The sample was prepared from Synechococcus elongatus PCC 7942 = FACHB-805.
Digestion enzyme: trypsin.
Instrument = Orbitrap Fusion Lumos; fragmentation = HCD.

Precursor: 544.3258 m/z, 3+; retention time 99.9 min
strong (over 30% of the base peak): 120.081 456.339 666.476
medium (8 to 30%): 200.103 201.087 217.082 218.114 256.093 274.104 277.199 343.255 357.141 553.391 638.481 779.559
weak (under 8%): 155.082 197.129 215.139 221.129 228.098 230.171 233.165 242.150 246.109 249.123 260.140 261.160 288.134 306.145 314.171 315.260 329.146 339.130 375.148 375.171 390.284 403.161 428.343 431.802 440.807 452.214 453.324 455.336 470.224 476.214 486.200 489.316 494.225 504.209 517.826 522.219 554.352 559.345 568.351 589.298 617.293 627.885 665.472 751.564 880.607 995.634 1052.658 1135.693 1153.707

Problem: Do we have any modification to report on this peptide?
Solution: Yes, the peptide has a TMT 6/10/11-plex tag on the N-terminus.

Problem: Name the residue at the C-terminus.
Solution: That is alanine (A).

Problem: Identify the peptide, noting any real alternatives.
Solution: [TMT6plex]-ILPLLTDGTFLQA
Estimated confidence: secure, 99%

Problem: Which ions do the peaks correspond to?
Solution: 120.081: imm(F), 197.129: int LT-H2O, 200.103: y2-H2O, 201.087: y2-NH3, 215.139: int LT, 217.082: int TD, 218.114: y2, 221.129: int TF-CO, 230.171: tag ion, 233.165: int FL-CO, 242.150: int LQ, 249.123: int TF, 256.093: int TDG-H2O, 261.160: int FL, 274.104: int TDG, 288.134: int GTF-H2O, 306.145: int GTF, 314.171: y3-NH3, 315.260: a1, 343.255: b1, 375.148: int TDGT, 428.343: a2, 456.339: b2, 553.391: b3, 638.481: a4, 666.476: b4, 751.564: a5, 779.559: b5, 880.607: b6, 995.634: b7, 1052.658: b8, 1135.693: b9-H2O, 1153.707: b9